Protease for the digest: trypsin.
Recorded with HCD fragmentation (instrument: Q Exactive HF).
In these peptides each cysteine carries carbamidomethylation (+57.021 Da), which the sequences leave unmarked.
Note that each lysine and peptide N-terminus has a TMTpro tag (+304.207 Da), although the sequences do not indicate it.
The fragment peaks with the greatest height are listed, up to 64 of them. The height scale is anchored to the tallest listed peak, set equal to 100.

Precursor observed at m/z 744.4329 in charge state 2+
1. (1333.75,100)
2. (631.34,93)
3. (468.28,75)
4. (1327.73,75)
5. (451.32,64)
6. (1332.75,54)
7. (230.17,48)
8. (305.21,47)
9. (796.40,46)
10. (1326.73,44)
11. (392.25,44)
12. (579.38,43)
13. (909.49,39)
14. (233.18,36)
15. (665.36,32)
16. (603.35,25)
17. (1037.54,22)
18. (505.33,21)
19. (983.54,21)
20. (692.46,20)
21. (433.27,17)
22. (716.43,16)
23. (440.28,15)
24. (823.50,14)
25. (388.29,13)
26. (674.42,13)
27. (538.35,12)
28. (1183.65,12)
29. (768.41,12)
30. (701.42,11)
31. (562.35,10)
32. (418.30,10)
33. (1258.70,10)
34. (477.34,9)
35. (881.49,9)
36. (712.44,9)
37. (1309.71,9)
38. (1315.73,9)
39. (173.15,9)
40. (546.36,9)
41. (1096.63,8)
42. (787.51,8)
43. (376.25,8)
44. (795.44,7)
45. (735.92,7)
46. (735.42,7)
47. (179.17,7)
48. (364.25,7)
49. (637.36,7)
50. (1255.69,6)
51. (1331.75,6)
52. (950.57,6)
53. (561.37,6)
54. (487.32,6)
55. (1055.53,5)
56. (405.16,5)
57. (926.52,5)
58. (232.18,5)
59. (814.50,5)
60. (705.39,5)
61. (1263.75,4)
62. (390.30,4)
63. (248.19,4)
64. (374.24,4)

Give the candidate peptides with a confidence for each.
SICMIQK
Estimated probability: 99%
Alternative assignments: none

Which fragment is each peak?
- whole tag, 305.21
- a1, 364.25
- b1, 392.25
- int. ICM, 405.16
- y1, 451.32
- a2, 477.34
- b2-H2O, 487.32
- b2, 505.33
- y2-H2O, 561.37
- y2-NH3, 562.35
- y2, 579.38
- a3, 637.36
- b3, 665.36
- y3, 692.46
- precursor-H2O 2+, 735.42
- precursor-NH3 2+, 735.92
- a4, 768.41
- b4, 796.40
- y4, 823.50
- a5, 881.49
- b5, 909.49
- y5, 983.54
- b6, 1037.54
- y6, 1096.63

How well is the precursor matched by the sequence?
theoretical_mz=744.4321; error=+1.0 ppm.

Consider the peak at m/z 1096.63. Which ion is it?
m/z 1096.63 is assigned as y6, that is, the last 6 residues (ICMIQK), charge 1+.